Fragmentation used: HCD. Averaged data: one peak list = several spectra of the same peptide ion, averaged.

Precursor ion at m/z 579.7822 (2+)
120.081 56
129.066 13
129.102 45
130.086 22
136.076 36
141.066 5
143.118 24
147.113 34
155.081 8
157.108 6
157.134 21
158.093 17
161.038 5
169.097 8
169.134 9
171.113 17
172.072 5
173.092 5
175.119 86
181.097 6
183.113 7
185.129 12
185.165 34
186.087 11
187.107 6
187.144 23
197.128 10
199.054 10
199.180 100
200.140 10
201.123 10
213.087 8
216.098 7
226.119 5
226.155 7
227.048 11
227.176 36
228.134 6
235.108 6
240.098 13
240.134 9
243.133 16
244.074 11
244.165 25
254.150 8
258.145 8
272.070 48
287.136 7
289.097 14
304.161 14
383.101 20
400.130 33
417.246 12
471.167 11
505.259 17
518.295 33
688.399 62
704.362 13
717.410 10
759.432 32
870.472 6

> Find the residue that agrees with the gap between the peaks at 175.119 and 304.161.
The spacing of 129.042 matches glutamate (E), whose residue mass is 129.043.

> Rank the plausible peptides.
C(+39.99)QQAGLTIER
Match confidence: very strong
Next best: none

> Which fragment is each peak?
y1 175.119
y2 304.161
y3 417.246
y4 518.295
y6 688.399
y7 759.432
b2 272.070
b3 400.130
b4 471.167
y1-H2O 157.108
y1-NH3 158.093
y2-NH3 287.136
y8-NH3 870.472
b3-NH3 383.101
a2 244.074

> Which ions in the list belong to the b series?
b2, b3 and b4.

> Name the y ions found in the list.
y1, y2, y3, y4, y6 and y7.

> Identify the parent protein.
PEP-dependent dihydroxyacetone kinase, dihydroxyacetone-binding subunit DhaK (dhaK, P76015), residues 304 to 313.

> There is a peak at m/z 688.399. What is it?
At m/z 688.399: y6, corresponding to the last 6 residues (GLTIER), charge 1+.